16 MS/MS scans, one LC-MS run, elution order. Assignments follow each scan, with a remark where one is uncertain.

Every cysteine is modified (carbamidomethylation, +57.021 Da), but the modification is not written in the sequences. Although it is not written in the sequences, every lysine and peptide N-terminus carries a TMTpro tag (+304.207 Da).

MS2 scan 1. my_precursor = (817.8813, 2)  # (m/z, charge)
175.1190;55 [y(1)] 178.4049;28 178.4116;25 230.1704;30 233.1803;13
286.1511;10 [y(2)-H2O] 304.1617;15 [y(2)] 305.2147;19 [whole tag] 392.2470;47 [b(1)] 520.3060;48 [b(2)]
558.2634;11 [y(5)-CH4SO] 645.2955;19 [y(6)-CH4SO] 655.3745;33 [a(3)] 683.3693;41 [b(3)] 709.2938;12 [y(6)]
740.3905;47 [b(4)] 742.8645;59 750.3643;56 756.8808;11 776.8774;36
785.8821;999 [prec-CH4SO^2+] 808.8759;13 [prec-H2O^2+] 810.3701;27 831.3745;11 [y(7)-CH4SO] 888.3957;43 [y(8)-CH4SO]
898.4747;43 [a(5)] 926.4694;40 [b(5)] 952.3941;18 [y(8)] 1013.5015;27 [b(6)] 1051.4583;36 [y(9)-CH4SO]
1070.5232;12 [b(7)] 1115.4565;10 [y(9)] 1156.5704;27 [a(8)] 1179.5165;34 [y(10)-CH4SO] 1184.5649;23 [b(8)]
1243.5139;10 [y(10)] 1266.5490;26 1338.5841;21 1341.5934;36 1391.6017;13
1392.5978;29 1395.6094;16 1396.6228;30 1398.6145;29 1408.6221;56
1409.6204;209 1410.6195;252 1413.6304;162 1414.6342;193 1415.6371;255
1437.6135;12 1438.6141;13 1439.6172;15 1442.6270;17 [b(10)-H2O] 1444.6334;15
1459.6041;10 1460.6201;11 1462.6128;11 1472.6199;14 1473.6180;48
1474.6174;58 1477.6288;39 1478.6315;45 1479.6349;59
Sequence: SQYGWSGNM[+15.9949]ER (confidence 0.90)
Modified residues: oxidation on M9 | Backbone bonds with an ion: 10 of 10

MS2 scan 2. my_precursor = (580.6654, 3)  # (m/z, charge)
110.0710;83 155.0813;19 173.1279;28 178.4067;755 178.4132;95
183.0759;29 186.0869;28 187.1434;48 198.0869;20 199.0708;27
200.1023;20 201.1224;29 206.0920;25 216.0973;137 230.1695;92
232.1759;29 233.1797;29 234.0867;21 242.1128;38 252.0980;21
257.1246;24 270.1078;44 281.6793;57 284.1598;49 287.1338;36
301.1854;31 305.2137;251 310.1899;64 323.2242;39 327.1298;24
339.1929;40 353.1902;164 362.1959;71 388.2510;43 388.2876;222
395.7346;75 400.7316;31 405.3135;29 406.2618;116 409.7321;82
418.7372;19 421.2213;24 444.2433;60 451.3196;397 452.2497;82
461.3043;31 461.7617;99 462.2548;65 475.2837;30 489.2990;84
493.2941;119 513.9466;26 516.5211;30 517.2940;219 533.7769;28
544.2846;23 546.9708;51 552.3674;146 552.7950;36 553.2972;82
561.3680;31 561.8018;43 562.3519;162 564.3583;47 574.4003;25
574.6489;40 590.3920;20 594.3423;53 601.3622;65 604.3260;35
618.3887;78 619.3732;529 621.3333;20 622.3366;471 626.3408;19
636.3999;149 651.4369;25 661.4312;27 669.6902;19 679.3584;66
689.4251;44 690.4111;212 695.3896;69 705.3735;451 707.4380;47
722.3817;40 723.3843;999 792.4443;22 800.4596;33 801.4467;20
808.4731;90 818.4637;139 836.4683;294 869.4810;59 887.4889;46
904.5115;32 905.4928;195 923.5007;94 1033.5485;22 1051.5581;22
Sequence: none found

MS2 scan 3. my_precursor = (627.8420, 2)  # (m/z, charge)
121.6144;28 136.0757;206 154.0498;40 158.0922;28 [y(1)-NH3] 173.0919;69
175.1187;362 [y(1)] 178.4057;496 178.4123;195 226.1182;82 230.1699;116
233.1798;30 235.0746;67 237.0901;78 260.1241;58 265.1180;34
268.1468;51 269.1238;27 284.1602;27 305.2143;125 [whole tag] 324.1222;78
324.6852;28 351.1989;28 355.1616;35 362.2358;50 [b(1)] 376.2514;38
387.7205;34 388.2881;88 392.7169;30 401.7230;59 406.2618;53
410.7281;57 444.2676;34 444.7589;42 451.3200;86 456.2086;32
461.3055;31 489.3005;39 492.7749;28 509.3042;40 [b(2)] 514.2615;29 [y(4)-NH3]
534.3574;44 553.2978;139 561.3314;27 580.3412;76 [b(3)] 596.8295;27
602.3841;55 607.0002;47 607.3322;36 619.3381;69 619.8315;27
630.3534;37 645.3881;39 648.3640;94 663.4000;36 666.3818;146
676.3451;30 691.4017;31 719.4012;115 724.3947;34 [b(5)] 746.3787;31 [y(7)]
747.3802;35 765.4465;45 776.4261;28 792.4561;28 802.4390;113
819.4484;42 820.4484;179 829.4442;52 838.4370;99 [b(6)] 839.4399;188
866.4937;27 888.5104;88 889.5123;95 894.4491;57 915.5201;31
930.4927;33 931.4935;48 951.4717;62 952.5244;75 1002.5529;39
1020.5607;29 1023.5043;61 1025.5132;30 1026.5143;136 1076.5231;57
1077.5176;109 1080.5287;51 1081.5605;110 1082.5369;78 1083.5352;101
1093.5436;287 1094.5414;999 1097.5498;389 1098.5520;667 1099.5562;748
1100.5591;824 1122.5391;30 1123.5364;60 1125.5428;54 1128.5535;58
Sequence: GFASGNLER (confidence 0.65)

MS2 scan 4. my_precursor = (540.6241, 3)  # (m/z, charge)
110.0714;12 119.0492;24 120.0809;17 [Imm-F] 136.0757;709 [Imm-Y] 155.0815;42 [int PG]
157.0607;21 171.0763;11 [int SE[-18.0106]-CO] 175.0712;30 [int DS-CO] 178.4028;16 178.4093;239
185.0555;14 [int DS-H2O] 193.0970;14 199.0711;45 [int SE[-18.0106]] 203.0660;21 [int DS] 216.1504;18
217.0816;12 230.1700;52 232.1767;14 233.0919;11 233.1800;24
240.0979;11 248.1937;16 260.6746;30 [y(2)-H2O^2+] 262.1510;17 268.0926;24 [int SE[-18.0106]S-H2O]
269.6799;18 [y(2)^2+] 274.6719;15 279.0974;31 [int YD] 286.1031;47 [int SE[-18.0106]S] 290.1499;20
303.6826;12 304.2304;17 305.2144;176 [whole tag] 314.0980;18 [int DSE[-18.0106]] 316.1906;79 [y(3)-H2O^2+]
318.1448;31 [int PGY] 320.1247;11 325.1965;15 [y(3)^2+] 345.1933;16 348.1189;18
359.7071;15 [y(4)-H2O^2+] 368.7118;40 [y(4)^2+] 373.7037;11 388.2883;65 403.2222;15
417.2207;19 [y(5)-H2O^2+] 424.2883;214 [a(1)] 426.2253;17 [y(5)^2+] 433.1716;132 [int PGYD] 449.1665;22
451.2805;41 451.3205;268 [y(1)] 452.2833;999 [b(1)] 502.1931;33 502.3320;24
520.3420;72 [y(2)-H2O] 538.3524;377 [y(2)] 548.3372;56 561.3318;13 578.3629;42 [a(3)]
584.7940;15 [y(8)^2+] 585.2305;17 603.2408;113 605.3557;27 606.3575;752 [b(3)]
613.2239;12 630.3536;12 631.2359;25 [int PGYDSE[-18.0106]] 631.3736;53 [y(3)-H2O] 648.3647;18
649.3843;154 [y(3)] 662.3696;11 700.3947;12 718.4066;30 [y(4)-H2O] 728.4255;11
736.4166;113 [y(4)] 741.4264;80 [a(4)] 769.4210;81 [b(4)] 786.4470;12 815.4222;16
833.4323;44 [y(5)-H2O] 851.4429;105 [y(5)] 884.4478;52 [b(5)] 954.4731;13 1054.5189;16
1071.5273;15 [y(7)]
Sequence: FPGYDSE[-18.0106]SK (confidence 0.85); alternatively FPGYDSES[-18.0106]K (confidence 0.05)
The peaks do not settle the modification site.
Modified residues: dehydration on E7 | Backbone bonds with an ion: 8 of 8

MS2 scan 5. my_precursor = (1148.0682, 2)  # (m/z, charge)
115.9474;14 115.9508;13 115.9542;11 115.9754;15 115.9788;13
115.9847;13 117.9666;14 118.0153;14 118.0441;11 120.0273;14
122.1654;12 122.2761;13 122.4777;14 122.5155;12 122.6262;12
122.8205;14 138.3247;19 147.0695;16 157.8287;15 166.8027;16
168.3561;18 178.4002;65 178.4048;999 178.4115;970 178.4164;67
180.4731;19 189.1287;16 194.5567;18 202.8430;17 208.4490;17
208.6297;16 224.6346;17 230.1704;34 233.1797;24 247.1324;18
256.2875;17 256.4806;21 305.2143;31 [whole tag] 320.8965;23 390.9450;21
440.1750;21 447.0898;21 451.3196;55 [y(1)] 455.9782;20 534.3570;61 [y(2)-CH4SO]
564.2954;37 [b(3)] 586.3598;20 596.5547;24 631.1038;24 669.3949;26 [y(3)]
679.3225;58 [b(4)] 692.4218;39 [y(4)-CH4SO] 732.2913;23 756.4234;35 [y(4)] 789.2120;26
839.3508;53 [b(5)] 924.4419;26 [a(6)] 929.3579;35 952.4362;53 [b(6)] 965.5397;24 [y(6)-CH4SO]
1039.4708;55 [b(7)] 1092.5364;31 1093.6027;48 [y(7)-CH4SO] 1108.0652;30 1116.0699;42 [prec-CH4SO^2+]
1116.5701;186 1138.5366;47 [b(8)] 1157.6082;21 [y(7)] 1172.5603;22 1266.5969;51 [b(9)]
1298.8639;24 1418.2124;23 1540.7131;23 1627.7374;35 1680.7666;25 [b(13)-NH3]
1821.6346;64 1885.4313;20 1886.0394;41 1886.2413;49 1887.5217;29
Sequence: GSDDCLSVQCLSAM[+15.9949]K (confidence 0.90)
Modified residues: oxidation on M14 | Backbone bonds with an ion: 10 of 14

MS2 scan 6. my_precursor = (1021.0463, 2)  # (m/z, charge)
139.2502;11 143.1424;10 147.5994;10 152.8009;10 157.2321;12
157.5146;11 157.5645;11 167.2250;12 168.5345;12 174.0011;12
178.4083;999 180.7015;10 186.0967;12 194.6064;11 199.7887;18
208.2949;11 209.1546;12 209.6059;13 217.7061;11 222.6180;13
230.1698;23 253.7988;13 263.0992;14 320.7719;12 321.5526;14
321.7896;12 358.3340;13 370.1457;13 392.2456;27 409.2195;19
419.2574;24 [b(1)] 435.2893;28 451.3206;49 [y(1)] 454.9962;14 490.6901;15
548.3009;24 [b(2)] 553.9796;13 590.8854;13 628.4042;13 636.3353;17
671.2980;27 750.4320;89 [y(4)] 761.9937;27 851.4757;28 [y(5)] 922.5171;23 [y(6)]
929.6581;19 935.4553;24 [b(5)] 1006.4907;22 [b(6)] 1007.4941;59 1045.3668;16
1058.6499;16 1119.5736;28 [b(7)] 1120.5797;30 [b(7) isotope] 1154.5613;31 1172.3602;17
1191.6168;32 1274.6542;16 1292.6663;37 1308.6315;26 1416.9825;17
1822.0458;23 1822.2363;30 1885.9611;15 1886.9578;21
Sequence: NESWNALATPSDK (confidence 0.90)
Modified residues: only the fixed ones | Backbone bonds with an ion: 8 of 12

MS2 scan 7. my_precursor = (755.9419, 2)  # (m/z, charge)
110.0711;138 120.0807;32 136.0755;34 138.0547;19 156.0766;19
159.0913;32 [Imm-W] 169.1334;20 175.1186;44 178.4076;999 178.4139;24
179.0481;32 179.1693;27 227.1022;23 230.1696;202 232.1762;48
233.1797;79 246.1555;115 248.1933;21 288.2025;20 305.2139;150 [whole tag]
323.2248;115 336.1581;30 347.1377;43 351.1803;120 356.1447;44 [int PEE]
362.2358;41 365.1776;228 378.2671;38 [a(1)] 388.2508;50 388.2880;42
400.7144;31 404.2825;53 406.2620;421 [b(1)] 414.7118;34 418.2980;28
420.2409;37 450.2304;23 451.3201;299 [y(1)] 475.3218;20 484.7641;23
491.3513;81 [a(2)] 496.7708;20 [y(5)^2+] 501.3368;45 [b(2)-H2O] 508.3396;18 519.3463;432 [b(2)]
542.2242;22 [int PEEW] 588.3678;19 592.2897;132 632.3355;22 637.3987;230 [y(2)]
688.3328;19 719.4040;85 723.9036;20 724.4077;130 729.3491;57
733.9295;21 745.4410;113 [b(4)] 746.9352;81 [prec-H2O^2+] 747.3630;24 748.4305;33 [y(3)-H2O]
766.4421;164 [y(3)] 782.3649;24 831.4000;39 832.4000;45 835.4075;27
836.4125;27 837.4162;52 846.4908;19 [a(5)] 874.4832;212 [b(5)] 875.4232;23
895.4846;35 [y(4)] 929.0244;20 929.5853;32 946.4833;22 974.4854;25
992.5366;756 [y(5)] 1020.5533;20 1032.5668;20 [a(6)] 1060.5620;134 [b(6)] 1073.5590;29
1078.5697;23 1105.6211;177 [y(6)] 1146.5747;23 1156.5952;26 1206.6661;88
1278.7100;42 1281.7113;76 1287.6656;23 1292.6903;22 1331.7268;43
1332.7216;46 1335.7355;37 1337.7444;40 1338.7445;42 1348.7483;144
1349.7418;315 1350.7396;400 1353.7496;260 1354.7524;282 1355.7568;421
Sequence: TLPEEWK (confidence 0.99)
Modified residues: only the fixed ones | Backbone bonds with an ion: 6 of 6

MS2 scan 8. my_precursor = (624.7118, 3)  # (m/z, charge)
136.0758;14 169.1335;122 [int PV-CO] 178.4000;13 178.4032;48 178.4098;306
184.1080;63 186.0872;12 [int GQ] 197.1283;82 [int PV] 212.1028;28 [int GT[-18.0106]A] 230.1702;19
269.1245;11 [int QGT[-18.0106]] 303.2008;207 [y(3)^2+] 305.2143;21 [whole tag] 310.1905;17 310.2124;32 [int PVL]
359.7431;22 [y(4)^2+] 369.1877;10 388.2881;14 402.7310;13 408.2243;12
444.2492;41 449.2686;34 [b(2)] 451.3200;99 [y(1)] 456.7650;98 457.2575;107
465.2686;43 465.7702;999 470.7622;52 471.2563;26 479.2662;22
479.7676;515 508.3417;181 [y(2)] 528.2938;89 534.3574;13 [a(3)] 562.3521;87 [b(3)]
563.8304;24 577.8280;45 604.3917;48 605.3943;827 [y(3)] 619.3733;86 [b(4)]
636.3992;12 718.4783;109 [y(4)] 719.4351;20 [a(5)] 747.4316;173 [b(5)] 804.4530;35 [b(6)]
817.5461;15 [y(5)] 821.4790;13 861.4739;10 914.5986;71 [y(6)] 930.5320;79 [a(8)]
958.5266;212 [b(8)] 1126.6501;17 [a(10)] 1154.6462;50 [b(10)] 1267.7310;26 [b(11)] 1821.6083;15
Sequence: GSLGQGT[-18.0106]APVLPGK (confidence 0.90)
Modified residues: dehydration on T7 | Backbone bonds with an ion: 11 of 13

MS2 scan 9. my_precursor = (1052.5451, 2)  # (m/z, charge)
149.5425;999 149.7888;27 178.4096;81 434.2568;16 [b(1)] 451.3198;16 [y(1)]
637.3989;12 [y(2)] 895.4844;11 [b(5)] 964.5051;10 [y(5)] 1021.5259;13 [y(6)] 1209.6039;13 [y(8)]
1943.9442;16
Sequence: EVSFQSTGE[-18.0106]SEWK (confidence 0.15); alternatively EVSFQSTGESE[-18.0106]WK (confidence 0.15); alternatively EVSFQSTGES[-18.0106]EWK (confidence 0.10)
The peaks do not settle the modification site.

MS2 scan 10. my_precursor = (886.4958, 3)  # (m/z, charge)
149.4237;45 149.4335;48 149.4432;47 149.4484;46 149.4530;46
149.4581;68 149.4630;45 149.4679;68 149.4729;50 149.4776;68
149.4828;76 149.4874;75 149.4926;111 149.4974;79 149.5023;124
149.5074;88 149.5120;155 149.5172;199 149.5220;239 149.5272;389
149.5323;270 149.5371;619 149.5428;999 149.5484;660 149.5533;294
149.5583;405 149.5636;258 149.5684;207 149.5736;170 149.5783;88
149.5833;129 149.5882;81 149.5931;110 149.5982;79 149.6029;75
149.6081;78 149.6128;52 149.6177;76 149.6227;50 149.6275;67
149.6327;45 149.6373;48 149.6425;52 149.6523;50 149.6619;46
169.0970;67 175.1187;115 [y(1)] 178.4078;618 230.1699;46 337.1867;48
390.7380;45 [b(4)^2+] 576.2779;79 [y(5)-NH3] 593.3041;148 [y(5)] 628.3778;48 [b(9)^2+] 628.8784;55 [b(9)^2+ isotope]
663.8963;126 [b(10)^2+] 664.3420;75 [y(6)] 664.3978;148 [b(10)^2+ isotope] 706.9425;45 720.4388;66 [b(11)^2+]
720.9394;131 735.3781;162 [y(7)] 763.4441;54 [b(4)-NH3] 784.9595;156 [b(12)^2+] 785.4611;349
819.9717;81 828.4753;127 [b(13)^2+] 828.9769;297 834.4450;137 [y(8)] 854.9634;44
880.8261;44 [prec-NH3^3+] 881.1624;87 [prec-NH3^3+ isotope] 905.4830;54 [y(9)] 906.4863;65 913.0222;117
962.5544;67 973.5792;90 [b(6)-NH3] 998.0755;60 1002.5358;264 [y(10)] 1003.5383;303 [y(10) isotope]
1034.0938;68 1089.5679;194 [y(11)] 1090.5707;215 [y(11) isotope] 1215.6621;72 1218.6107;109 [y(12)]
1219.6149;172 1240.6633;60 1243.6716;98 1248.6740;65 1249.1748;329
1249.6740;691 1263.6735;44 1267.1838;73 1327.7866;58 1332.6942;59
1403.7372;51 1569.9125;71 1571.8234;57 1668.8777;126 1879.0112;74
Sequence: GYVRPLPPAAIESPAVAAPAYSR (confidence 0.99)
Modified residues: only the fixed ones | Backbone bonds with an ion: 12 of 22

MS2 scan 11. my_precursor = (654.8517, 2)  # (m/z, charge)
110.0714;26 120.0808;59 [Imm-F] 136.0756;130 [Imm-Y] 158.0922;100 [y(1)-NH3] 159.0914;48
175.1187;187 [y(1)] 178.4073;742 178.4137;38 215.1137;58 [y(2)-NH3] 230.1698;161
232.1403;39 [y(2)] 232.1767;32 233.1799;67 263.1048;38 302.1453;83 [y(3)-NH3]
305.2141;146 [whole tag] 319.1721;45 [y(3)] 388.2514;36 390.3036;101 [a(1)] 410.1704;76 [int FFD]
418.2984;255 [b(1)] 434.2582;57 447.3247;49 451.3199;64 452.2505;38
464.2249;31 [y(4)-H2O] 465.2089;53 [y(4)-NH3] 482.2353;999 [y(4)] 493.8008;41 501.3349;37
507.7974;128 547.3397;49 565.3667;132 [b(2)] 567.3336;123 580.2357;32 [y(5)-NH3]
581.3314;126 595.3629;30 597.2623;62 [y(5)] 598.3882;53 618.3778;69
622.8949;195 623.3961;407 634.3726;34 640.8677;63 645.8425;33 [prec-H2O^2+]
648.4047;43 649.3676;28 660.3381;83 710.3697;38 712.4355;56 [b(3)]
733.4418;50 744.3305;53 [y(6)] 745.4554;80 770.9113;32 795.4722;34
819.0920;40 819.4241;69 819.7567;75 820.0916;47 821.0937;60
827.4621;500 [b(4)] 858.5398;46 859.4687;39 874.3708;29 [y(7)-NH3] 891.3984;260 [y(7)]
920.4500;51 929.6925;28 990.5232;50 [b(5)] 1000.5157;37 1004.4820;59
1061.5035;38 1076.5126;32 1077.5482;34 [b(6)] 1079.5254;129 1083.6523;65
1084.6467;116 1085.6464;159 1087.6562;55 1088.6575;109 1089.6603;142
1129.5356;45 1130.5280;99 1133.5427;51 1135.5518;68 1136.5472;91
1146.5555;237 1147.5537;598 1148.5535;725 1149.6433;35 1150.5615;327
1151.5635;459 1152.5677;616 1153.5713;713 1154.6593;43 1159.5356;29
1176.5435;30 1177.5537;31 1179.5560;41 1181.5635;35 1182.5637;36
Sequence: IFFDYSGR (confidence 0.99)
Modified residues: only the fixed ones | Backbone bonds with an ion: 7 of 7

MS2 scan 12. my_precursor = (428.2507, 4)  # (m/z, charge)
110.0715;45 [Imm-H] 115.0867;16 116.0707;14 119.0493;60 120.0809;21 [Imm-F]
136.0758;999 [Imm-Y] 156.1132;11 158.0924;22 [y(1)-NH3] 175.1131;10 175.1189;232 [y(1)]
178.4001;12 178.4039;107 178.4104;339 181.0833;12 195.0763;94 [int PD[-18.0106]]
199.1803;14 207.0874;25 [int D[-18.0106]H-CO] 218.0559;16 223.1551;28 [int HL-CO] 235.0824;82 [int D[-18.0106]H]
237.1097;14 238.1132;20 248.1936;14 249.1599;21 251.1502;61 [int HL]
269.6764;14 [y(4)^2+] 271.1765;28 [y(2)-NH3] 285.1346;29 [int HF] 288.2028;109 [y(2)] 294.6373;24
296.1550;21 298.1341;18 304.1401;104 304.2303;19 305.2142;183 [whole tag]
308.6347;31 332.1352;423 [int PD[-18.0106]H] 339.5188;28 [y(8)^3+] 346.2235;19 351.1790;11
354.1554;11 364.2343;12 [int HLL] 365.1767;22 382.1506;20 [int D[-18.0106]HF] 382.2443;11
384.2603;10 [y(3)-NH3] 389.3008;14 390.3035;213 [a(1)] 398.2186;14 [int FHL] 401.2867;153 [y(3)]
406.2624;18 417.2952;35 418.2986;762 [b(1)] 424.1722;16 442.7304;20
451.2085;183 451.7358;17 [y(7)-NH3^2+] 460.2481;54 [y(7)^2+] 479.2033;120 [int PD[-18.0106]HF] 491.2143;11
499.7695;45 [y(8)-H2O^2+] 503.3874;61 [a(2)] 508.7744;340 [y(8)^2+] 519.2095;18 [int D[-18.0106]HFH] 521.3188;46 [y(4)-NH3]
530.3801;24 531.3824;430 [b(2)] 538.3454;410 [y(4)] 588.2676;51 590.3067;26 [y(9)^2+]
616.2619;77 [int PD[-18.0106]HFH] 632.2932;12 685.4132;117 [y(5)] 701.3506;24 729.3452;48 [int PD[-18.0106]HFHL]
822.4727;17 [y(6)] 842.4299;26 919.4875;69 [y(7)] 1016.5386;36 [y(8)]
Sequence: LLYPD[-18.0106]HFHLLR (confidence 0.90)
Modified residues: dehydration on D5 | Backbone bonds with an ion: 10 of 10

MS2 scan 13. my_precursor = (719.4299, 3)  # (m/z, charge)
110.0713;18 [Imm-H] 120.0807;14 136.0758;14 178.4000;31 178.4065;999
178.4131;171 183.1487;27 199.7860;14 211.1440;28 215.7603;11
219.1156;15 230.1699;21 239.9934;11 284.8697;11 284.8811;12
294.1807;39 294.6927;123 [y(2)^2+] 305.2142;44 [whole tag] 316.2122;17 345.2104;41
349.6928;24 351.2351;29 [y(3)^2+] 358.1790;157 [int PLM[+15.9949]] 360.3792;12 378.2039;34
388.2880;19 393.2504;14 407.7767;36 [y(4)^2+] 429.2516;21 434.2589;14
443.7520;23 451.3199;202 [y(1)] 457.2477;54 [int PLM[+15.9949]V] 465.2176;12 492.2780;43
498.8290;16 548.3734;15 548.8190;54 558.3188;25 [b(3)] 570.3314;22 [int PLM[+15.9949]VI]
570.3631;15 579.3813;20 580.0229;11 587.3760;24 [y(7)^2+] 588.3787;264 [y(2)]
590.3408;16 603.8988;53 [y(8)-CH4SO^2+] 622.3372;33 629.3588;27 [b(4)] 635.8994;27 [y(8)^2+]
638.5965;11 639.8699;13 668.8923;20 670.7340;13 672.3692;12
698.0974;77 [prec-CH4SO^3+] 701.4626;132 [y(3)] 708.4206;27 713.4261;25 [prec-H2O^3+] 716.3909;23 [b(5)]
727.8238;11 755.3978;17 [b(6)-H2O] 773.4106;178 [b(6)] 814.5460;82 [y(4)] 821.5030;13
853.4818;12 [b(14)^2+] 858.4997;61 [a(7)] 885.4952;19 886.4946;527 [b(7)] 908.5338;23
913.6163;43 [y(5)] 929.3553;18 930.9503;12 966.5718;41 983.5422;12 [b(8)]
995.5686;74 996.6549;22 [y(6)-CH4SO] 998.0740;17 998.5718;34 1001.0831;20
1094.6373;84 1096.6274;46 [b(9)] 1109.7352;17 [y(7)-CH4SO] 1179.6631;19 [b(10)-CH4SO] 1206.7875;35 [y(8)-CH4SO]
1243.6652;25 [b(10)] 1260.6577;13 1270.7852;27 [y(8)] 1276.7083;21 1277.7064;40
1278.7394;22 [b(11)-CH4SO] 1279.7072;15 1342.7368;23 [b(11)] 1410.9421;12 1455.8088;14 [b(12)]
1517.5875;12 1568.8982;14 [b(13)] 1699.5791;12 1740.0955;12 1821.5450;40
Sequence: E[-18.0106]AAASGLPLM[+15.9949]VIIHK (confidence 0.40); alternatively EAAAS[-18.0106]GLPLM[+15.9949]VIIHK (confidence 0.20)
The peaks do not settle the modification site.

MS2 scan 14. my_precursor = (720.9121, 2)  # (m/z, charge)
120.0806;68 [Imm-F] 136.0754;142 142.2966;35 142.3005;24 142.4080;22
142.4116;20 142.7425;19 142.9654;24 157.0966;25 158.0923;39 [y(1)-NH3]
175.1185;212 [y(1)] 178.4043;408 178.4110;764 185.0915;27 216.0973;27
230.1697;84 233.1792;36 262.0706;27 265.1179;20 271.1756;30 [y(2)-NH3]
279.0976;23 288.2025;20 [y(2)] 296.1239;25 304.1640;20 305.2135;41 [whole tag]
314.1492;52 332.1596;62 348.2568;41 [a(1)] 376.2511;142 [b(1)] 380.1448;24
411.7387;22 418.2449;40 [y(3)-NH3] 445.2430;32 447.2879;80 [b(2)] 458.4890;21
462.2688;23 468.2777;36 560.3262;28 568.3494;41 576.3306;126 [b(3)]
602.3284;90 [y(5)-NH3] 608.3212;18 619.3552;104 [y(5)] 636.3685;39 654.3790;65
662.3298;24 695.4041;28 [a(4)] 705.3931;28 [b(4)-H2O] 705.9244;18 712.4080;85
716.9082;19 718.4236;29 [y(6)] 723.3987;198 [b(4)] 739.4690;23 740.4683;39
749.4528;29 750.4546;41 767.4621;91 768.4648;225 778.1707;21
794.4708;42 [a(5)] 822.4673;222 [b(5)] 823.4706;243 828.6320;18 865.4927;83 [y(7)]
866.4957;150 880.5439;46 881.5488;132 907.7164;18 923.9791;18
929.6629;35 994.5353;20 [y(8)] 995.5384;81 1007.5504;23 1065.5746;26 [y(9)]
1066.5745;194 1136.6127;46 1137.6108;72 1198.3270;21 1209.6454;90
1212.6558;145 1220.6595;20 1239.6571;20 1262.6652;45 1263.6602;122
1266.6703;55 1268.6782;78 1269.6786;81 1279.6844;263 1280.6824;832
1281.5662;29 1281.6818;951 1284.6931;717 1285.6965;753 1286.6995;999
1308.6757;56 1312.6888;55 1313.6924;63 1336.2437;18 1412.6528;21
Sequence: AAEFVPSFLR (confidence 0.99)
Modified residues: only the fixed ones | Backbone bonds with an ion: 7 of 9

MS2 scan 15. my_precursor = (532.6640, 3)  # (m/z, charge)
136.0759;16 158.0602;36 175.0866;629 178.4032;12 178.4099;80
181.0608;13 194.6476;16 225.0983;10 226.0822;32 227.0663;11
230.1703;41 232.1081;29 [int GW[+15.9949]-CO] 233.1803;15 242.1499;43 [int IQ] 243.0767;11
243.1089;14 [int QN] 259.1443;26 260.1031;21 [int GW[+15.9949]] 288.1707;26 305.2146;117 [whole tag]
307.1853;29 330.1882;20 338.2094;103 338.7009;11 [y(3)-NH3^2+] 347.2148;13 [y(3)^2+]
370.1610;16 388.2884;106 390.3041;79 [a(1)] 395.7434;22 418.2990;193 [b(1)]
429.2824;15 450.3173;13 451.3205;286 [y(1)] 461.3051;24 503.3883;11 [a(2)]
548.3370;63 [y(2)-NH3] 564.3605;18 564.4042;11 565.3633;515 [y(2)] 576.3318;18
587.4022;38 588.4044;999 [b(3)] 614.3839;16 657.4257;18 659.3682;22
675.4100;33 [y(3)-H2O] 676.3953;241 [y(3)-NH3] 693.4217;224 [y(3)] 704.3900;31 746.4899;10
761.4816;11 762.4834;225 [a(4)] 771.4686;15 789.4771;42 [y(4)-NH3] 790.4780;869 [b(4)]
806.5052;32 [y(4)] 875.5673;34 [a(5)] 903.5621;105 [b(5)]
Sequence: LLGW[+15.9949]IQNK (confidence 0.90)
Modified residues: oxidation on W4 | Backbone bonds with an ion: 6 of 7

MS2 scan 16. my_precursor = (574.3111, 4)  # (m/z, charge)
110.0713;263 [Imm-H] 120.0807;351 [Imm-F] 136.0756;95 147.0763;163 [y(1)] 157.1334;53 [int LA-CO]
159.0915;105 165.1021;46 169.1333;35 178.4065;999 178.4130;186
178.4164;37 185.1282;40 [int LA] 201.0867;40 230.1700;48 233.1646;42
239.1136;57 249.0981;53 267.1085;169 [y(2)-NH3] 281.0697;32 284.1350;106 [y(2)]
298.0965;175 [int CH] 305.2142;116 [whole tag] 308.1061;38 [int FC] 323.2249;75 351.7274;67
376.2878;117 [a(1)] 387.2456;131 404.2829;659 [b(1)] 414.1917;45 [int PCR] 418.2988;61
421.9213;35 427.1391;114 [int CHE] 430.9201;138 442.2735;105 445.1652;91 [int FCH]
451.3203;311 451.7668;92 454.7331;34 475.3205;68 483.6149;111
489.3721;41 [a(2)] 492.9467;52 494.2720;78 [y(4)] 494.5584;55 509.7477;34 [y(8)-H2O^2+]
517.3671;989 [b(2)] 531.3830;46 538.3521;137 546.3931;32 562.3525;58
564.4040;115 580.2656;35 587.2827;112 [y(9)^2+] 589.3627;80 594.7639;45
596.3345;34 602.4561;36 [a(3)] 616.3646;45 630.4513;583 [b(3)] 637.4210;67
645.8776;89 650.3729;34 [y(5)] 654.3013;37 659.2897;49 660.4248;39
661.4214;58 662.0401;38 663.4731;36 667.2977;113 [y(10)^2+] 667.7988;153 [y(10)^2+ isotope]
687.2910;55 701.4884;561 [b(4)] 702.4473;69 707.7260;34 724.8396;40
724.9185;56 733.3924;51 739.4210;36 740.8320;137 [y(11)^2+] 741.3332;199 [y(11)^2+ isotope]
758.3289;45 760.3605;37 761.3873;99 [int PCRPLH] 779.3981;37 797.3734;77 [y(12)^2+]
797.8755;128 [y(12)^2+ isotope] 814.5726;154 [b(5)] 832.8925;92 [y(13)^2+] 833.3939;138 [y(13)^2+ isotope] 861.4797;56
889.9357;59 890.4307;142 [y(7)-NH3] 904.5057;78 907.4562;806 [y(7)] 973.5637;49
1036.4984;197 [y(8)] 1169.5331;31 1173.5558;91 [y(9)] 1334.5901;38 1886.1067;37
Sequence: VLLALFCHEPCRPLHQ (confidence 0.99)
Modified residues: only the fixed ones | Backbone bonds with an ion: 13 of 15

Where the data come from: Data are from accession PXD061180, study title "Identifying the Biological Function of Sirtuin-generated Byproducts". The biological source of the sample is Homo sapiens. Conditions of this sample: strain: HCT116; material: cell lysate; extract: soluble fraction after 48-58 °C heat gradient; multiplexed treatments: water control, O-acetyl-ADP-ribose, ADP-ribose, nicotinamide, NAD, AMP (1 mM each). Protease for the digest: trypsin. Spectra from Orbitrap Fusion Lumos, fragmentation method HCD.